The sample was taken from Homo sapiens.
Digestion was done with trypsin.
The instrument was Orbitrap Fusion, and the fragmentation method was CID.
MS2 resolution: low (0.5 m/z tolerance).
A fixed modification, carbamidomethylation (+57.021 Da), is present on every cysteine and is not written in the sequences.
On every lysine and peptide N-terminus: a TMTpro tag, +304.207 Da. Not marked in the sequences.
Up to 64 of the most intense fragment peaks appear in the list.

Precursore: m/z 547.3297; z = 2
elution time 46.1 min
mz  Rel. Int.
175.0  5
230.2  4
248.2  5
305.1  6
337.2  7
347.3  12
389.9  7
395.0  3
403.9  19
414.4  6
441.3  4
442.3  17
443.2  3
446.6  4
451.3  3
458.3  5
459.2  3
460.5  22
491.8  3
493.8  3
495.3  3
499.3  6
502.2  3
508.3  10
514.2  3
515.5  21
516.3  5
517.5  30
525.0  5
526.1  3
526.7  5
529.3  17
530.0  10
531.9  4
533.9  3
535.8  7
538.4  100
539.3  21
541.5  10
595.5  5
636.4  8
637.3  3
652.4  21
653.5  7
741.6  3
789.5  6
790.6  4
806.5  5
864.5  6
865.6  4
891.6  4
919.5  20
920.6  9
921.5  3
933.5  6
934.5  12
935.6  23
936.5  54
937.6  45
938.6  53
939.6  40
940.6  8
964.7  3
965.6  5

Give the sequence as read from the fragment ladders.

Precursor record: m/z 547.3297 | charge 2+ | neutral mass 1092.645 Da.

The y ions, taken from the C-terminus, build up from water plus a proton (19.018):
y1 175.0: +156.0 = R
y 458.3: +283.3 = a gap that fits P + W (order open)
y 595.5: +137.2 = H
y 652.4: +56.9 = G
From the last y ion to the intact peptide (MH+): 441.3 = H with the terminal +304.21

b ions read from the N-terminal end; the starting point is a proton (1.007):
b1 442.3: +441.3 = H with the terminal +304.21
b2 499.3: +57.0 = G
b3 636.4: +137.1 = H
b5 806.5: +170.1 = a gap that fits A + V, or G + L/I (order open)
b6 919.5: +113.0 = L/I
Taking water and the last b ion from MH+ leaves 156.1 = R

Reading, N- to C-terminus: HGH{170.1}LR (unresolved stretches are given as masses). Mass does not tell L from I, so L stands for either.

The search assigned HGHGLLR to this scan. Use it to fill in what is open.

170.1 Da is GL, whose residues add up to 170.106.
Its calculated mass is 1092.648 Da, and the precursor gives 1092.645.

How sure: 0.98
Annotation: 175.0 y1; 347.3 b4^2; 403.9 b5^2; 414.4 a1; 441.3 y4-NH3; 442.3 b1; 443.2 b1 M+1; 458.3 y4; 460.5 b6^2; 499.3 b2; 538.4 prec-H2O^2; 595.5 y5; 636.4 b3; 637.3 b3 M+1; 652.4 y6; 653.5 y6 M+1; 806.5 b5; 919.5 b6; 920.6 b6 M+1